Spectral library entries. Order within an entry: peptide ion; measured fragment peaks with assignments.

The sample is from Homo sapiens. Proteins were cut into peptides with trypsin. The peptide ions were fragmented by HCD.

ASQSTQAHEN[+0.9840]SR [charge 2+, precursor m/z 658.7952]
[
	101.071	221 Q immonium
	105.066	25
	110.071	119 H immonium
	113.071	17
	129.066	15
	129.102	73
	131.081	47 a(2)
	133.043	32
	141.066	25 b(2)-H2O
	147.113	20
	158.092	47 y(1)-NH3
	159.076	25 b(2)
	170.093	17
	171.076	31
	175.119	83 y(1)
	181.061	21
	188.103	19 int. SQ-CO
	198.087	27 int. SQ-H2O
	216.098	73 int. SQ
	245.124	20 y(2)-NH3
	258.145	21
	262.151	1000 y(2)
	269.125	63 b(3)-H2O
	281.125	17
	285.120	38
	287.135	16 b(3)
	299.136	32
	314.148	19
	320.137	22 int. AHE-H2O
	331.173	27
	338.147	52 int. AHE
	356.156	25 b(4)-H2O
	359.167	24 y(3)-H2O
	374.167	18 b(4)
	377.178	136 y(3)
	382.135	27 int. HEN[+0.9840]
	383.169	20
	400.195	97
	429.088	23
	443.296	17
	448.193	16
	453.172	14 int. AHEN[+0.9840]
	466.203	22 int. QAHE
	506.221	63 y(4)
	514.262	24
	531.289	113
	595.333	49
	624.359	16
	626.256	15 y(5)-NH3
	636.274	18
	641.336	19
	641.373	20
	642.358	94
	643.280	91 y(5)
	714.317	144 y(6)
	769.311	26
	825.351	28 y(7)-NH3
	842.375	46 y(7)
	852.329	19
	943.424	74 y(8)
	994.437	22
	1013.448	15
	1030.455	121 y(9)
	1055.433	16 b(10)
]
Assignment confidence: very strong

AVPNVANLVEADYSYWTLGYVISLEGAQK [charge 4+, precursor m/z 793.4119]
[
	130.066	100
	136.077	918 Y immonium
	143.119	564 a(2)
	147.114	100 y(1)
	159.093	280 W immonium
	171.114	406 b(2)
	201.125	65 int. IS
	212.104	87 int. PN
	229.118	55 int. VE
	275.173	102 y(2)
	298.105	72 int. EAD-H2O
	305.174	59
	311.173	139 int. VPN
	316.115	84 int. EAD
	346.212	83 y(3)
	354.708	266
	382.210	146 b(4)
	390.226	64
	403.233	486 y(4)
	415.184	52 int. VEAD
	419.229	118
	423.242	133 y(8)++
	439.762	61
	454.747	52
	481.280	133 b(5)
	496.255	164 int. PNVAN
	532.276	460 y(5)
	534.289	51
	548.207	57
	552.318	94 b(6)
	592.313	141
	609.339	471 int. PNVANL
	637.312	64
	645.361	367 y(6)
	666.361	92 b(7)
	691.386	116
	708.412	302
	709.835	61
	713.358	53
	714.372	51
	732.393	1000 y(7)
	762.416	115 b(8)-NH3
	779.446	230 b(8)
	782.929	82 y(14)++
	783.428	114 y(14)++ isotope
	837.454	175
	845.478	803 y(8)
	854.400	61
	862.399	72
	878.516	161 b(9)
	908.494	107
	910.441	74
	944.547	347 y(9)
	947.448	83
	1007.558	92 b(10)
	1023.516	215
	1107.615	148 y(10)
	1147.575	64
	1164.633	521 y(11)
	1186.547	65
	1193.624	115 b(12)
	1277.712	121 y(12)
	1378.777	122 y(13)
	1436.685	53
]
Assignment confidence: very strong

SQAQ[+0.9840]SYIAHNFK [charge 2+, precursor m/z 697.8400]
[
	110.072	106 H immonium
	120.082	86 F immonium
	124.113	40
	129.103	140 y(1)-H2O
	130.087	65 y(1)-NH3
	130.809	38
	136.076	47 Y immonium
	144.420	39
	147.113	62 y(1)
	155.082	45
	164.035	82
	172.117	83
	175.120	61
	181.062	372
	182.130	51
	188.492	39
	198.089	73 b(2)-H2O
	199.073	112 b(2)-NH3
	201.090	71 int. AQ[+0.9840]
	209.106	66 int. AH
	216.099	1000 b(2)
	217.139	301
	221.085	75
	225.044	71
	252.110	259 int. HN
	269.125	53 b(3)-H2O
	270.109	68 b(3)-NH3
	287.108	54
	287.136	505 b(3)
	295.104	73
	391.203	77 y(3)-NH3
	408.227	332 y(3)
	510.248	70
	545.287	326 y(4)
	553.257	68
	599.295	89 y(5)-NH3
	616.327	496 y(5)
	729.409	329 y(6)
	757.987	85
	772.372	72
	892.475	217 y(7)
	979.502	411 y(8)
	1108.558	116 y(9)
	1109.550	117
	1179.591	306 y(10)
]
Assignment confidence: very strong